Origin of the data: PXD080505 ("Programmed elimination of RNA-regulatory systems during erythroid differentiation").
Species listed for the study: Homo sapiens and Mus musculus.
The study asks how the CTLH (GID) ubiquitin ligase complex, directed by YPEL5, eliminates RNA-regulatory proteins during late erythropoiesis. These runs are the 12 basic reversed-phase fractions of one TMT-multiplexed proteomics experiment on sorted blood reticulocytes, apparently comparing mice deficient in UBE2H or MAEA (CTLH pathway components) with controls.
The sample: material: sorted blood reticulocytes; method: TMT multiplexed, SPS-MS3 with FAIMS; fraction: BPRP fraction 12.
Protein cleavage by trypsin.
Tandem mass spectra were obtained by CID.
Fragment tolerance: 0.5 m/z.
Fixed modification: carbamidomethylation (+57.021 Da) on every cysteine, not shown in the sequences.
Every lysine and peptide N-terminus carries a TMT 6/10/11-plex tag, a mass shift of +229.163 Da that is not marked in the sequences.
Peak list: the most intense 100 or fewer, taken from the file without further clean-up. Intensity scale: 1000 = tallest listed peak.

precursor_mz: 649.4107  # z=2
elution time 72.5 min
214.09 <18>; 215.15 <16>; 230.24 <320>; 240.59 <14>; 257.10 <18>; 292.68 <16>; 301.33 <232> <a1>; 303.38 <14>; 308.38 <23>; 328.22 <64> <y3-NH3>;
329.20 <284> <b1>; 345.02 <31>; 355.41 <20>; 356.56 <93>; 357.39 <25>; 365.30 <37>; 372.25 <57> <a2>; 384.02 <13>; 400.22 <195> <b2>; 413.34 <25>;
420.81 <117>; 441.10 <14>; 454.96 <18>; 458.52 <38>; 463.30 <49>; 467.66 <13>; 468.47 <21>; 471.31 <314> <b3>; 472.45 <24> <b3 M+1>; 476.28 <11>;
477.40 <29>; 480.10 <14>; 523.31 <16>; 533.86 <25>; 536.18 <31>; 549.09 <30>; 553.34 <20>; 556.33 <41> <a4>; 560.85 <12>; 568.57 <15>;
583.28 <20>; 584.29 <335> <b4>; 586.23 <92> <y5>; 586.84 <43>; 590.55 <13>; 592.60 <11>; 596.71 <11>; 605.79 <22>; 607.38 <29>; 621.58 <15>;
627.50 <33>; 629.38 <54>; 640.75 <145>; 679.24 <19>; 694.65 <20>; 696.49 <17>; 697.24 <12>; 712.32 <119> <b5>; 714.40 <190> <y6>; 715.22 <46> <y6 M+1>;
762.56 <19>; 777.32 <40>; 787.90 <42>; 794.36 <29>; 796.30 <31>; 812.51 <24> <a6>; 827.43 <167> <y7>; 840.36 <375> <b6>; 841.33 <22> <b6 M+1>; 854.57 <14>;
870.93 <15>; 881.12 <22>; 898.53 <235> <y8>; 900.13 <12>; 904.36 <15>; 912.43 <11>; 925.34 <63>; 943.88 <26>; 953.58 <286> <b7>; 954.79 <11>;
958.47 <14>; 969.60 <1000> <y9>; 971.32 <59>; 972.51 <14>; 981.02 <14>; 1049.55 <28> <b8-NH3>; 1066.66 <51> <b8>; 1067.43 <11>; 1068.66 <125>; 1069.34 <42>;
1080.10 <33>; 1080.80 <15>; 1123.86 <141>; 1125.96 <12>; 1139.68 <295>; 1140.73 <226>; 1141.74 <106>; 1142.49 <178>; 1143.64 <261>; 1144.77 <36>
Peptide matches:
  VAAIQQILGR [firm]
Molecular formula: C55[13C]4H105N16[15N]O15
Monoisotopic mass: 1296.8081 Da
Share of listed intensity explained: 54%
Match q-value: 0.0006
Protein: Superkiller complex protein 3 (Skic3, F8VPK0)
Precursor neutral mass: 1296.807 Da
Residues whose order the peaks leave open: G9-R10